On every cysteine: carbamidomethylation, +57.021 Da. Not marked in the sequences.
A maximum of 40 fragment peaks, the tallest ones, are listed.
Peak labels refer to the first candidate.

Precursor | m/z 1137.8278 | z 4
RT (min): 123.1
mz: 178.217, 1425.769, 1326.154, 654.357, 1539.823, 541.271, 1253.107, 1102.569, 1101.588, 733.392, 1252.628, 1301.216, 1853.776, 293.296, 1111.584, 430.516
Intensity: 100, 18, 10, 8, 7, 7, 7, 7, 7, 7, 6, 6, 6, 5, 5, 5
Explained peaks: 1101.59 = y8, 1425.77 = y11 +PQV, 1539.82 = y12 +N, 1252.63 = y21^2+, 1326.15 = y22^2+ +F, 541.27 = b5, 654.36 = b6 +L, 1111.58 = b10
ID: VNNNVLTIDQASDLVTTVFNEATSSFDLNPQVLQQLDSK(gg)R
Confidence: 0.60
Neutral mass: 4547.282 Da

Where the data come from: The biological material was derived from Homo sapiens. Conditions of this sample: strain: HEK293T; material: cells; genotype: mysterin RING finger mutant (H4014N) overexpression; extract: K-ε-GG ubiquitin remnant peptide enrichment. Enzymatic digestion was performed using trypsin. Precursors were fragmented using HCD; instrument: Orbitrap Fusion Lumos.